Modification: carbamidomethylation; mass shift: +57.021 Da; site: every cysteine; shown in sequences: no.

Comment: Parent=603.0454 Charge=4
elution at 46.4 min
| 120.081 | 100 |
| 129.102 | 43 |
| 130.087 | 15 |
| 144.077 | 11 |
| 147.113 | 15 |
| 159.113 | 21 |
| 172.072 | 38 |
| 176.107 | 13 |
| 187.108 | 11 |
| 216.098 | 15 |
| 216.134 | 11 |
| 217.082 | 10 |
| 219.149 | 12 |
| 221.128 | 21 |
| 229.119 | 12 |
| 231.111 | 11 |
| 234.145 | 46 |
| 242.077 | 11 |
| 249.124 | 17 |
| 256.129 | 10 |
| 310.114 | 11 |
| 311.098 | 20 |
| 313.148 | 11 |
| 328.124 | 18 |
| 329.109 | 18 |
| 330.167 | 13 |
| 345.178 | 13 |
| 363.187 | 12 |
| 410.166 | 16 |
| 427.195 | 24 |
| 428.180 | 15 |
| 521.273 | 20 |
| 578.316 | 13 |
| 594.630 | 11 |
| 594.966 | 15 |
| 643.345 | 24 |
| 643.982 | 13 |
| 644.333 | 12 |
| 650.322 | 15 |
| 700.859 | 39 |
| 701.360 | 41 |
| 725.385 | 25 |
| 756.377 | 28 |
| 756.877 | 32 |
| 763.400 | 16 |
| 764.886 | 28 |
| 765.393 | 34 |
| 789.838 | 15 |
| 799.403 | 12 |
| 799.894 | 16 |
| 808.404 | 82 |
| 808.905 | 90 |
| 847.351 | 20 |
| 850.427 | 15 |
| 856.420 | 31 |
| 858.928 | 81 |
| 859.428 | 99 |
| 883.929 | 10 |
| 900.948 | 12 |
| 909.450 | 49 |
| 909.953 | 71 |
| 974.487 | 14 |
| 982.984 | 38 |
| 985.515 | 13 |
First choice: NGSSVFTTSQDSTLKMFSKESK
Probability correct: 99%
Lower-ranked matches: -
Mods: none | Theoretical neutral mass: 2408.1530 Da | Mass error: -0.2 ppm | Explained intensity: 80% | Protein's organism: Homo sapiens | Measured neutral mass: 2408.152 Da
Matched peaks: imm(F) (120.081); y1-H2O (129.102); y1-NH3 (130.087); a2 (144.077); y1 (147.113); int. SV-CO (159.113); b2 (172.072); int. SV (187.108); int. SQ (216.098); y2-H2O (216.134); int. ES (217.082); int. FT-CO (221.128); a3 (231.111); y2 (234.145); b3-NH3 (242.077); int. FT (249.124); b4-H2O (328.124); b4-NH3 (329.109); y3-H2O (345.178); y3 (363.187); b5-H2O (427.195); b5-NH3 (428.180); y5 (578.316); y11++ (643.345); y12++ (700.859); y12++ isotope (701.360); y6 (725.385); y13-NH3++ (756.377); y13-NH3++ isotope (756.877); y13++ (764.886); y13++ isotope (765.393); y14-H2O++ (799.403); y14-NH3++ (799.894); y14++ (808.404); y14++ isotope (808.905); y7 (856.420); y15++ (858.928); y15++ isotope (859.428); y16++ (909.450); y16++ isotope (909.953); y17++ (982.984)

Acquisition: The sample derives from Homo sapiens. Proteins were cut into peptides with trypsin. The fragments were produced by HCD.